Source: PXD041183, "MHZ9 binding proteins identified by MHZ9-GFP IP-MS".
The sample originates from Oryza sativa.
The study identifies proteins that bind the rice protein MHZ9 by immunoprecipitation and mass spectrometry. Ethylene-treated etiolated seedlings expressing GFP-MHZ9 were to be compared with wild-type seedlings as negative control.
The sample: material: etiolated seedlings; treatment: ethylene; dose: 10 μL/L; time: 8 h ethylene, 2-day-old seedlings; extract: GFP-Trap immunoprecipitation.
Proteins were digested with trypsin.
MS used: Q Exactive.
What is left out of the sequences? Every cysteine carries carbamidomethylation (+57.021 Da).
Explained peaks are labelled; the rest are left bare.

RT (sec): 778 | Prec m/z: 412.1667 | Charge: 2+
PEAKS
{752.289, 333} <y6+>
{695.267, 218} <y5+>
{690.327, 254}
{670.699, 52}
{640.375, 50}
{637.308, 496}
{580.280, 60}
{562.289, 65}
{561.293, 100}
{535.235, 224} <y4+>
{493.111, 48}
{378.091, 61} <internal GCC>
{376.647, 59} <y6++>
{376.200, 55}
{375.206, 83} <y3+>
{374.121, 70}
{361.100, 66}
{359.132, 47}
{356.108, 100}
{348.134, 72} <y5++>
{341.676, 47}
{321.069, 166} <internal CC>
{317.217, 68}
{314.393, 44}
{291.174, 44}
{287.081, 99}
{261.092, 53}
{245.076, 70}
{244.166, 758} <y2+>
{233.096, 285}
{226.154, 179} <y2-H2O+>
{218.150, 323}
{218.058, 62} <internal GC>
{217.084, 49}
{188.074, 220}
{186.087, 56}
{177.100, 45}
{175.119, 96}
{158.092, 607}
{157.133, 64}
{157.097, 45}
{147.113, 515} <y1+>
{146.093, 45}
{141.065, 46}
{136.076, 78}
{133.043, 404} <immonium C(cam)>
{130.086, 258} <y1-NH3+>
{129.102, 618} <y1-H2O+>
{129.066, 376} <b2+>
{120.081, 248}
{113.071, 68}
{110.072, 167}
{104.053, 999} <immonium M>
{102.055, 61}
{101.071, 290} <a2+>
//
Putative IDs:
1) AGCCMPK (prob. 99%)
Molecular formula: C31H54N10O10S3; Precursor error: +0.2 ppm; Intensity explained: 56%; Cleavages seen: 6 of 6; Stretches of unproven order: none